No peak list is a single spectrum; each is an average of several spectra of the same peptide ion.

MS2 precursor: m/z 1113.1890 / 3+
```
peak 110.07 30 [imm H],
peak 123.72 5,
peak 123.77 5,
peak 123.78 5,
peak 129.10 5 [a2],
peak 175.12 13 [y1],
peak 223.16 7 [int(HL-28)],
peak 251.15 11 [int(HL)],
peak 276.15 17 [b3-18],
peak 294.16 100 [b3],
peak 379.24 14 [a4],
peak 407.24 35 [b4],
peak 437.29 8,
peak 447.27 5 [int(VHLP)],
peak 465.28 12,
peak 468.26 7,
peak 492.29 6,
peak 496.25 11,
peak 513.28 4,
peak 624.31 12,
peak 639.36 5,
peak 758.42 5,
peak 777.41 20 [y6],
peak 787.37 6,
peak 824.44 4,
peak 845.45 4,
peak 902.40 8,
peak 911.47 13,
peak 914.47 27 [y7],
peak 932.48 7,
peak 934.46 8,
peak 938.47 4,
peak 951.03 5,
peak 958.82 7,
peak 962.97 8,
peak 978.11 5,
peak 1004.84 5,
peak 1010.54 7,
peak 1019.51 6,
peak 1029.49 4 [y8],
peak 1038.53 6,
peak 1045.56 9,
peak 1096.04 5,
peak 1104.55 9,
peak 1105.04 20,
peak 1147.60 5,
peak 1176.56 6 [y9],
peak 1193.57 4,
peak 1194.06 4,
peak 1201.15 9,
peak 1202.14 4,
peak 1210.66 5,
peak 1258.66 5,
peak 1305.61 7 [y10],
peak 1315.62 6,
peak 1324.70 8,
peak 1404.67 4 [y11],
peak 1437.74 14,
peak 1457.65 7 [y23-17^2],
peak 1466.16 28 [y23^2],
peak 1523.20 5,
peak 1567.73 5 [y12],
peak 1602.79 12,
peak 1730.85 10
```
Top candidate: GVHLPAFDDFWNNKEYVEFDHPQMFVR (confidence 0.90)
Formula: C156H213N39O42S
Share of listed intensity explained: 52%
Organism: Escherichia coli

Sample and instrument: In terms of species, the sample is from Escherichia coli. Ions fragmented via HCD.